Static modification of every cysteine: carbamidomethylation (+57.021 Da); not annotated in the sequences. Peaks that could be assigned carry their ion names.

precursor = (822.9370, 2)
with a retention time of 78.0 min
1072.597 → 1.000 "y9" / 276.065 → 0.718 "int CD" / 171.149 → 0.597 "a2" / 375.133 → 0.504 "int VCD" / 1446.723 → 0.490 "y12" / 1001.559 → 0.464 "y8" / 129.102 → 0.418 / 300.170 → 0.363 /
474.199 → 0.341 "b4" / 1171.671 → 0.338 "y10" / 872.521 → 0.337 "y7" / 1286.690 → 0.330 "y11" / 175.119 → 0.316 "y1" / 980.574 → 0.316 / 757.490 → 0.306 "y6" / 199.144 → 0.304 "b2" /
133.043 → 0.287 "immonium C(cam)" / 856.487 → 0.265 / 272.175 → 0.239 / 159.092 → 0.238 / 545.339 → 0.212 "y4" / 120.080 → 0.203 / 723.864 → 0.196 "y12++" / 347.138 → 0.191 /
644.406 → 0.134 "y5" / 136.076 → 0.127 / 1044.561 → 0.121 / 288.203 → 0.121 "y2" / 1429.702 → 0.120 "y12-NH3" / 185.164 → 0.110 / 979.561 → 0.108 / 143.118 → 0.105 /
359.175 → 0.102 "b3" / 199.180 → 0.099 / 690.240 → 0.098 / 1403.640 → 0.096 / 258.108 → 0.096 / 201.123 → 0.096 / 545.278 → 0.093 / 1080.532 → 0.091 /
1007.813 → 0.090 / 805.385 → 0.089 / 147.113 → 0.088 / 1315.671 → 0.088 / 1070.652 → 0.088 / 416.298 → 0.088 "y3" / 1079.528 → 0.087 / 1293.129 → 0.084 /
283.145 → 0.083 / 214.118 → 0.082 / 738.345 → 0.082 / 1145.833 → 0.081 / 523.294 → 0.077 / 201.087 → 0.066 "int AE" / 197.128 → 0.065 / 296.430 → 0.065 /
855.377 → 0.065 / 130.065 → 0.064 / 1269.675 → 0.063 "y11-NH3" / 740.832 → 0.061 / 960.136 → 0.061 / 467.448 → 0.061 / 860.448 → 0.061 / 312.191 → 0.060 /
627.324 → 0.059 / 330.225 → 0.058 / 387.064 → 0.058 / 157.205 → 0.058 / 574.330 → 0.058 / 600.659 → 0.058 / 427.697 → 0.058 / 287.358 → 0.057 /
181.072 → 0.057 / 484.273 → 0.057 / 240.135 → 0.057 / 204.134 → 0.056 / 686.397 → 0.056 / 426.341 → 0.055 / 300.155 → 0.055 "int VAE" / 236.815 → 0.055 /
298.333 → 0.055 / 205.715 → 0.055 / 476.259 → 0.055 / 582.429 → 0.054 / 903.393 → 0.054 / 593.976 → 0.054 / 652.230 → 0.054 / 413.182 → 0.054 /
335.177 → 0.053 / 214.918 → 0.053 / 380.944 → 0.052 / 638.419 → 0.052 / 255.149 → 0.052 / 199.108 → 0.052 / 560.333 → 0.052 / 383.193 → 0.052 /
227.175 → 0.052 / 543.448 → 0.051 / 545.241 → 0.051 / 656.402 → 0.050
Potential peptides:
1. VVCDVAEDLVEKLR (0.99)
Molecular formula: C70H121N19O24S; Monoisotopic mass: 1643.8553 Da; Share of listed intensity explained: 52%; Cleavages seen: 12 of 13; Source protein: Glia maturation factor beta (GMFB, P60983); Measured neutral mass: 1643.859 Da

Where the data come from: Biological source: Homo sapiens. The sample: clinical group: histologically normal; time: fetal; material: testis; extract: basic reversed-phase peptide fractionation; method: basic reversed-phase fractionation, LTQ Orbitrap Elite; fraction: 06. Acquired with HCD fragmentation.